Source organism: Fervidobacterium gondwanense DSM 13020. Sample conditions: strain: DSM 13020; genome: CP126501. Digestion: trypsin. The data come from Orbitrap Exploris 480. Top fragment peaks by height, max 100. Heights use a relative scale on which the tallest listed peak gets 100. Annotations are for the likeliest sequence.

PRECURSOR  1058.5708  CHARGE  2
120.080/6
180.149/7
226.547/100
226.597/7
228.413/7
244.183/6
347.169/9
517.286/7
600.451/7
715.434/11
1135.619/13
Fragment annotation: 1135.619 = y11; 715.434 = y7; 347.169 = b3; 517.286 = b5; 120.080 = immonium F
Sequence: FAQLGVTYTTTFAPVTVTAK 0.60; alternatively another sequence or form 0.40
Precursor neutral mass: 2115.127 Da